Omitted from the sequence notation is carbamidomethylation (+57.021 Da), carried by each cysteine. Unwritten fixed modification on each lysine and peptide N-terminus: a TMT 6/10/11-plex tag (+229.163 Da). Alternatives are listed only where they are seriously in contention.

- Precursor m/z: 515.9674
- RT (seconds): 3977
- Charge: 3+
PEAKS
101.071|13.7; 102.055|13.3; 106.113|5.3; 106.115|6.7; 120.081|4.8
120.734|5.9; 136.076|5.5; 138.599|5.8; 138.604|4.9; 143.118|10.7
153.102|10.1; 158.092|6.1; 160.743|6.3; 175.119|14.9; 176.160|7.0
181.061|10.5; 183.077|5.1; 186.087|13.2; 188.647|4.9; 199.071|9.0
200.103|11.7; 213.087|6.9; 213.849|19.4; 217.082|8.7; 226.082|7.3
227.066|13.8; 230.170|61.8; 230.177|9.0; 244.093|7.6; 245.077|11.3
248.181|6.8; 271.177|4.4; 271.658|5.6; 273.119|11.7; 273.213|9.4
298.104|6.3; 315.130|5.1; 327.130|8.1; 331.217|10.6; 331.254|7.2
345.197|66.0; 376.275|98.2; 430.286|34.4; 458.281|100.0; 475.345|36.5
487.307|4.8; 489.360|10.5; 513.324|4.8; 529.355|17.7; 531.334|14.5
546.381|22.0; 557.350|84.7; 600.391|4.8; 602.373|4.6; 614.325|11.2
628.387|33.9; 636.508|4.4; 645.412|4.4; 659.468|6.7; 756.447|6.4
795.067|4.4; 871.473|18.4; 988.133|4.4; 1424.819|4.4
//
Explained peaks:
376.275 y1 +K
475.345 y2 +V
546.381 y3 +A
345.197 b1 +D
458.281 b2 +L
557.350 b3 +V
628.387 b4 +A
756.447 b5 +Q
871.473 b6 +D
430.286 a2
529.355 a3
600.391 a4
200.103 AQ internal
217.082 DE-CO internal
227.066 DE-H2O internal
244.093 QD internal
245.077 DE internal
315.130 AQD internal
101.071 Imm-Q
102.055 Imm-E
230.170 cleaved tag
Best match: DLVAQDEAVK (0.99)
Calculated monoisotopic mass: 1544.8816 Da; Backbone bonds with an ion: 9 of 9; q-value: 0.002; Taxon: Drosophila melanogaster; Neutral mass: 1544.880 Da; Residues whose order the peaks leave open: none

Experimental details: Organism(s): Drosophila melanogaster. Recorded for this sample: material: whole embryos; time: 3-5 h after egg laying (post-MZT); extract: iPOND streptavidin pull-down of EdU-labelled nascent chromatin; multiplexed conditions: EdU pulse and thymidine chase replicates. The proteins were cleaved with trypsin. The peptide ions were fragmented by HCD.